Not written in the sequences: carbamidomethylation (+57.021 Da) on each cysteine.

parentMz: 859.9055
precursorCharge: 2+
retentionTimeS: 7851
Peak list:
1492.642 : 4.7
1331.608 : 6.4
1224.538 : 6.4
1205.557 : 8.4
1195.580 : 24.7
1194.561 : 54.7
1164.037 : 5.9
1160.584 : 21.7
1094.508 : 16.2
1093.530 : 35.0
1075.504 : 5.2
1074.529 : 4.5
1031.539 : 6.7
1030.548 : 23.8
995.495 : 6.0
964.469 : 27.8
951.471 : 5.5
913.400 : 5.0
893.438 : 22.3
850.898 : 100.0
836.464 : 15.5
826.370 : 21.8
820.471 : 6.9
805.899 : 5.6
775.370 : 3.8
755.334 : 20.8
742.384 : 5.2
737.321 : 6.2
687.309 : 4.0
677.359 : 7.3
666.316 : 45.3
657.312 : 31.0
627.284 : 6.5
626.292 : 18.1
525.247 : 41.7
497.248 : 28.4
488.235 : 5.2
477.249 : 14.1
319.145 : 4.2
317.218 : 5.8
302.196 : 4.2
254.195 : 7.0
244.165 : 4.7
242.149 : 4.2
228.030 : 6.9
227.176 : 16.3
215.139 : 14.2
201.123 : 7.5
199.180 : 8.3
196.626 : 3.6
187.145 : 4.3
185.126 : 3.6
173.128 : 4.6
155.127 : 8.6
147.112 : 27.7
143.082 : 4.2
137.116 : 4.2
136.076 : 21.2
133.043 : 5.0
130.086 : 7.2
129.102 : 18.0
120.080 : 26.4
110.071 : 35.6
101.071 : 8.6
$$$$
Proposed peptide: (-17.03)-QYIHTEASESLCGLK
Confidence: firm
Molecular formula: C74H115N19O26S
Error: -1.0 ppm
From protein: Metalloproteinase inhibitor 3 (TIMP3, P35625)
Species: Homo sapiens
Precursor neutral mass: 1717.796 Da
Interpreted peaks: 101.071 imm. Q, 110.071 imm. H, 129.102 y1-H2O+, 130.086 y1-NH3+, 133.043 imm. C(cam), 136.076 imm. Y, 147.112 y1+, 173.128 SL-CO internal, 201.123 SL internal, 317.218 y3+, 477.249 y4+, 497.248 a4+, 525.247 b4+, 626.292 b5+, 657.312 y12-H2O++, 666.316 y12++, 677.359 y6+, 737.321 b6-H2O+, 755.334 b6+, 826.370 b7+, 850.898 parent-H2O++, 893.438 y8+, 913.400 b8+, 964.469 y9+, 1075.504 y10-H2O+, 1093.530 y10+, 1194.561 y11+, 1224.538 b11-H2O+, 1331.608 y12+

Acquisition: Derived from Homo sapiens. Fragmentation type: HCD.